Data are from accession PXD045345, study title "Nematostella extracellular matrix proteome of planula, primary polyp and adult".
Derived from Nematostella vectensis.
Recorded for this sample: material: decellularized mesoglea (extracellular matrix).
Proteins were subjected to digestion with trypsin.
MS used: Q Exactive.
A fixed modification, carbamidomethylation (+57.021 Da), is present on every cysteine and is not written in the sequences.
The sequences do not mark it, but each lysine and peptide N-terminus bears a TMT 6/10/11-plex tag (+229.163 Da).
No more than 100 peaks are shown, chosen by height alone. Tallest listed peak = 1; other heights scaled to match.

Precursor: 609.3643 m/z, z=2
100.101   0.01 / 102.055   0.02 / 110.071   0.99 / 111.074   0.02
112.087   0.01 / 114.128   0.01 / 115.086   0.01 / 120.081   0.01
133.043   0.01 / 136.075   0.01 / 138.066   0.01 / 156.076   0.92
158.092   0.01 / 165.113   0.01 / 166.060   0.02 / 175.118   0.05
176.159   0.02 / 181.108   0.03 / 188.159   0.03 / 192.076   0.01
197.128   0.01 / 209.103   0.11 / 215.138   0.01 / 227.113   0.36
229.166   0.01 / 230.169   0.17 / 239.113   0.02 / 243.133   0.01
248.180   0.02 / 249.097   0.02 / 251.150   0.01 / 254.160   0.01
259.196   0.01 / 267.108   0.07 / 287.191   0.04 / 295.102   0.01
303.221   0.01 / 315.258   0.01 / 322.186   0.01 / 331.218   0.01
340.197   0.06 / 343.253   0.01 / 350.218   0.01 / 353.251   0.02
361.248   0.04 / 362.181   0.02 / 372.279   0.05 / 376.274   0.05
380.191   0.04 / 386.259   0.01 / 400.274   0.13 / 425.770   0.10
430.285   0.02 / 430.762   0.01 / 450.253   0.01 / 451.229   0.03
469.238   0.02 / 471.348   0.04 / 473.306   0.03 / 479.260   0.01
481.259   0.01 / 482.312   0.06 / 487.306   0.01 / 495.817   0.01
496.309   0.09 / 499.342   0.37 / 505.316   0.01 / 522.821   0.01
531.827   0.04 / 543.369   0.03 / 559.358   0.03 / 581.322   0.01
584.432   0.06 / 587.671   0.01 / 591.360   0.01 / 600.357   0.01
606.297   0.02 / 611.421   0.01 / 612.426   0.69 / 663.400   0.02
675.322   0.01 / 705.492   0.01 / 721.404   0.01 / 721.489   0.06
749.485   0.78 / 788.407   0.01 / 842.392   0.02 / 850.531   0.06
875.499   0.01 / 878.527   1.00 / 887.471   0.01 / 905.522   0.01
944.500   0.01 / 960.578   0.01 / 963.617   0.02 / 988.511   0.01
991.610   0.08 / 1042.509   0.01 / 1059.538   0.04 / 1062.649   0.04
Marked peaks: y1 +H (156.076), y2 +A (227.113), y3 +I (340.197), y4 +E (469.238), y5 +H (606.297), b1 +G (287.191), b2 +I (400.274), b3 +V (499.342), b4 +I (612.426), b5 +H (749.485), b6 +E (878.527), b7 +I (991.610), b7++ (496.309), b8 +A (1062.649), b8++ (531.827), y1-H2O (138.066), y2-H2O (209.103), y3-H2O (322.186), y4-H2O (451.229), b6-H2O++ (430.762), b7-H2O++ (487.306), b8-H2O++ (522.821), a1 (259.196), a2 (372.279), a3 (471.348), a4 (584.432), a5 (721.489), a6 (850.531), a7 (963.617), precursor-H2O++ (600.357), EI-CO internal (215.138), HE-CO internal (239.113), EI internal (243.133), HE-H2O internal (249.097), IH internal (251.150), HE internal (267.108), VIH internal (350.218), IHE-H2O internal (362.181), IHE internal (380.191), VIHE internal (479.260), immonium E (102.055), immonium H (110.071), cleaved tag (230.169), immonium H iso1 (111.074)
Hits: {"GIVIHEIAH": "high, 99%"}
Mods: only the fixed ones
Error: +0.8 ppm
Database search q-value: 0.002
Source protein: Metalloendopeptidase (NEMVEDRAFT_v1g124608, A7SNB7)
Residues: 60-68
Taxon: Nematostella vectensis
Neutral mass: 1216.714 Da
Peptide ends: one end was not made by the enzyme
Order taken from the database: none